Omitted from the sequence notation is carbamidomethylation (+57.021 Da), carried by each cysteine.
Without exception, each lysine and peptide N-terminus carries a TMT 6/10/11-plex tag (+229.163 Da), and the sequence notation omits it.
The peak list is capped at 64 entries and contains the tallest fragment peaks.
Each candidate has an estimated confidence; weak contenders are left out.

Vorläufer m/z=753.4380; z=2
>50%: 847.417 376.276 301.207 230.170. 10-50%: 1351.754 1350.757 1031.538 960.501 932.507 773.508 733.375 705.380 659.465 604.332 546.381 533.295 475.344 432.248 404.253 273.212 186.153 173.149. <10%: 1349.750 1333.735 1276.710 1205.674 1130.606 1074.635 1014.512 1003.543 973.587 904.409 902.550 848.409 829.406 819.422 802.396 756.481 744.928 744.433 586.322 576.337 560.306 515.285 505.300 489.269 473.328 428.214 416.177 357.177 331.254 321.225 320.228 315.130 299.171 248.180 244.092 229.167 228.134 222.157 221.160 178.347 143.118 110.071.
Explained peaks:
m/z 376.276: y1 +K
m/z 475.344: y2 +V
m/z 546.381: y3 +A
m/z 659.465: y4 +L
m/z 773.508: y5 +N
m/z 902.550: y6 +E
m/z 973.587: y7 +A
m/z 1074.635: y8 +T
m/z 1205.674: y9 +M
m/z 301.207: b1 +A
m/z 432.248: b2 +M
m/z 533.295: b3 +T
m/z 604.332: b4 +A
m/z 733.375: b5 +E
m/z 847.417: b6 +N
m/z 960.501: b7 +L
m/z 1031.538: b8 +A
m/z 1130.606: b9 +V
m/z 756.481: y5-NH3
m/z 515.285: b3-H2O
m/z 586.322: b4-H2O
m/z 829.406: b6-H2O
m/z 1014.512: b8-NH3
m/z 273.212: a1
m/z 404.253: a2
m/z 505.300: a3
m/z 576.337: a4
m/z 705.380: a5
m/z 819.422: a6
m/z 932.507: a7
m/z 1003.543: a8
m/z 744.433: p-H2O++
m/z 744.928: p-NH3++
m/z 228.134: internal NL
m/z 244.092: internal EN
m/z 299.171: internal NLA
m/z 315.130: internal AEN
m/z 357.177: internal ENL
m/z 416.177: internal TAEN
m/z 428.214: internal AENL
m/z 230.170: tag ion
Likeliest peptide: AMTAENLAVK
Estimated confidence: 0.99
Also possible: none in contention
Formula: C60[13C]8H118N14[15N]2O19S; Calculated monoisotopic mass: 1504.8689 Da; Share of listed intensity explained: 86%; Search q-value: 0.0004; Organism: Homo sapiens; Precursor neutral mass: 1504.861 Da

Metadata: The study covers Homo sapiens and Mus musculus. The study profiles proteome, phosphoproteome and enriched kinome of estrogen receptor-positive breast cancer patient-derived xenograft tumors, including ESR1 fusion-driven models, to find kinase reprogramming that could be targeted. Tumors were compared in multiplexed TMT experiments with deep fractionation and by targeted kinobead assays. Sample conditions: material: patient-derived xenograft tumor; clinical group: ER-positive breast cancer; fraction: 05. Enzymatic digestion was performed using trypsin. Fragment spectra were generated by HCD and measured on LTQ Orbitrap.